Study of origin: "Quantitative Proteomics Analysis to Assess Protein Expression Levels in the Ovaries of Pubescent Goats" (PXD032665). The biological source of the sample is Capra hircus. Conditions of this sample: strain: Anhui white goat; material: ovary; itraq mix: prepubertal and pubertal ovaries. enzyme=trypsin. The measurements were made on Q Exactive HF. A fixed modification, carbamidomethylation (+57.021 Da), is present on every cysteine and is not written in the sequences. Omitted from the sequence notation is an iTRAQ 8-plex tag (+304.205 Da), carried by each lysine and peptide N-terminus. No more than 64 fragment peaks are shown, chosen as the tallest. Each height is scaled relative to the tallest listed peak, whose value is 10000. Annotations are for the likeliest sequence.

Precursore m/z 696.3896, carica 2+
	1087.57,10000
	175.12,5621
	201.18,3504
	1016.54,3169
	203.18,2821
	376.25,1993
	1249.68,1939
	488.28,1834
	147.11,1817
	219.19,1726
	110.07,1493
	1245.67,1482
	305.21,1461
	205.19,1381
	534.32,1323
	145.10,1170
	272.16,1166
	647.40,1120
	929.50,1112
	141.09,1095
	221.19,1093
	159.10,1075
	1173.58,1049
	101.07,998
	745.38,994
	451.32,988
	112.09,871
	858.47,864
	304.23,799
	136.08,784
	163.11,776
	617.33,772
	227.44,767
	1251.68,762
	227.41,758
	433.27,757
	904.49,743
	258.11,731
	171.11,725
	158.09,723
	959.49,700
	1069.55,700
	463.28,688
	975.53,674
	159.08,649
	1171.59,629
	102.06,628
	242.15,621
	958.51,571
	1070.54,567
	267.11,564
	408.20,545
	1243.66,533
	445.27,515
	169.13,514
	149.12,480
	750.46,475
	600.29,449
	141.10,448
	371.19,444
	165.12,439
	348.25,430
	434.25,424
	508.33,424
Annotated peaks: [(175.12, "y1"), (1016.54, "y9"), (376.25, "b1"), (488.28, "y4"), (534.32, "b3"), (272.16, "internal-SAL"), (647.40, "b4"), (929.50, "y8"), (101.07, "imm(Q)"), (745.38, "y6"), (112.09, "imm(R-NH3)"), (858.47, "y7"), (617.33, "y5"), (904.49, "b6"), (158.09, "y1-NH3"), (463.28, "b2"), (975.53, "b7"), (102.06, "imm(E)"), (958.51, "b7-NH3"), (445.27, "b2-H2O"), (600.29, "y5-NH3"), (371.19, "internal-LQE"), (348.25, "a1")]
Peptide: ASALQEALER [firm, 99%]
Modified residues: only the fixed ones
Formula: C52[13C]7H102N17[15N]O20
Theoretical neutral mass: 1390.7723 Da
Precursor error: -5.5 ppm
Bonds covered: 8 of 9
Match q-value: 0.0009